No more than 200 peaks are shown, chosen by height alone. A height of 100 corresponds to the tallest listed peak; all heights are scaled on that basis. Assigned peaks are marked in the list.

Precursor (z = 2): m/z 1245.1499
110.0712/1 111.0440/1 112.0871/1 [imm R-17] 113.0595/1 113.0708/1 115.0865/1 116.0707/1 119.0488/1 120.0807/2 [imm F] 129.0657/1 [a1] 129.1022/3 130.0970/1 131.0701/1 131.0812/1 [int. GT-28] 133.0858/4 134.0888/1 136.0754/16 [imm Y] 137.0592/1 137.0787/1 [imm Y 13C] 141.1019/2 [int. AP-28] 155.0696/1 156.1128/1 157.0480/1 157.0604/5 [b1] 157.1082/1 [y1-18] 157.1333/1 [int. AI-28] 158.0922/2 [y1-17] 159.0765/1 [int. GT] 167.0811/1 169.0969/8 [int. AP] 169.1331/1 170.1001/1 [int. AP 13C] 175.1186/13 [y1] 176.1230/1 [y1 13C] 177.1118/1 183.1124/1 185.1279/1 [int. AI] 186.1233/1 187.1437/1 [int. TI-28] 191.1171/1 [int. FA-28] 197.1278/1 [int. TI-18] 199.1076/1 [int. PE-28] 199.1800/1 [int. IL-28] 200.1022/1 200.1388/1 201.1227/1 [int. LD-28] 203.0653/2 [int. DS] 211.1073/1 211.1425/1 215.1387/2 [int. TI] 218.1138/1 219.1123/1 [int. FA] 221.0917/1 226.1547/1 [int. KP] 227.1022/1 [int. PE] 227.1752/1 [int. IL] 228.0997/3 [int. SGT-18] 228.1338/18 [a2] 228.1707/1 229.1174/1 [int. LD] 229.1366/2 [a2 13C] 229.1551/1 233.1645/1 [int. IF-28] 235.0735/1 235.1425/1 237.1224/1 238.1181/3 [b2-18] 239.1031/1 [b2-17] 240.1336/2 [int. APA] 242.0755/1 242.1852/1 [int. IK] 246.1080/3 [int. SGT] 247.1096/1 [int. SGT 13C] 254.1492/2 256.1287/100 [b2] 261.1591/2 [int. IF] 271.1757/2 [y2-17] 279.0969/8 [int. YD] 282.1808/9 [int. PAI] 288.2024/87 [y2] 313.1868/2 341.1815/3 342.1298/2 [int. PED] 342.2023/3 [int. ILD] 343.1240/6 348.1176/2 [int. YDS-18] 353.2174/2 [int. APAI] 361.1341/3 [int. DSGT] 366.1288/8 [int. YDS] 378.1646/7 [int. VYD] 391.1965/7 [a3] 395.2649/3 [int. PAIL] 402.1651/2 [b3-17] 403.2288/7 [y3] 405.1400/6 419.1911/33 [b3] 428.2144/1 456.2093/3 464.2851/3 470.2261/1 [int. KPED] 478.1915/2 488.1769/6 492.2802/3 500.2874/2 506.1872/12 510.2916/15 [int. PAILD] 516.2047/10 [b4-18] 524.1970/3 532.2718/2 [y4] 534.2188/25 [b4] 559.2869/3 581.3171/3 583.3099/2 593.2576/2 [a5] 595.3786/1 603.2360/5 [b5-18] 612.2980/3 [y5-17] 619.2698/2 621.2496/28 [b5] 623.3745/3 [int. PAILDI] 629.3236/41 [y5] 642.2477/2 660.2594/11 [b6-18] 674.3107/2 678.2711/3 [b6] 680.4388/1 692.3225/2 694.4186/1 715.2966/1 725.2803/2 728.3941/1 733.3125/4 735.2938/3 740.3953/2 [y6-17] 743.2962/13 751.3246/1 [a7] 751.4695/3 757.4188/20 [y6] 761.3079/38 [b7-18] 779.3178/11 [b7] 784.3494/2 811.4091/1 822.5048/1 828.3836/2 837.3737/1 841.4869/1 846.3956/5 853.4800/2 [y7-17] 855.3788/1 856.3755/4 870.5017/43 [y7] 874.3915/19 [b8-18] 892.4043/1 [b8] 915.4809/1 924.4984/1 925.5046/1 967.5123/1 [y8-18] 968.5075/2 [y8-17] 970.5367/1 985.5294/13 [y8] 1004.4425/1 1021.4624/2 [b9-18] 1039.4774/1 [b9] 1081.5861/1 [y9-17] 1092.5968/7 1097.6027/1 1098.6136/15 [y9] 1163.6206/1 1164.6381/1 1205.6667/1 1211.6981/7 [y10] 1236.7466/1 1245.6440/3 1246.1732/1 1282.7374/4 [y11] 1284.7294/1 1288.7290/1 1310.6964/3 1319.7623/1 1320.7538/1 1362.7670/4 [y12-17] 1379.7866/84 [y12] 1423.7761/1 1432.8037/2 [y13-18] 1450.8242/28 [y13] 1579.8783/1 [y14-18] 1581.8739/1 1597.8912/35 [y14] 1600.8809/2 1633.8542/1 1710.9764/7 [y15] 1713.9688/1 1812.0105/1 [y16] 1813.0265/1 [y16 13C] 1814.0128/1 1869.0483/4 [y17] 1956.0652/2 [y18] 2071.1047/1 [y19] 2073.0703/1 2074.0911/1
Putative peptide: [Formyl]-QVYDSGTIFAPAILDIKPEDLR
Assignment confidence: 90%
Formula: C113H177N27O36 | Mass error: +0.1 ppm | Explained intensity: 84% | Bond coverage: 21 of 21 | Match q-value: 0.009 | Observed mass: 2488.285 Da | Order not fixed by the main ion series: none

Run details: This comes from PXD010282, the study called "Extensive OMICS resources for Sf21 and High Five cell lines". Organisms in this study: Spodoptera frugiperda and Trichoplusia ni. The sample: strain: Sf21; material: cells; extract: tryptic peptides, high pH reversed-phase prefractionated; method: MaxQuant Andromeda peak list, HCD FTMS. For digestion, trypsin was used. These are deconvoluted peaks, so an ion of higher charge, the precursor included, can appear at its 1+ m/z.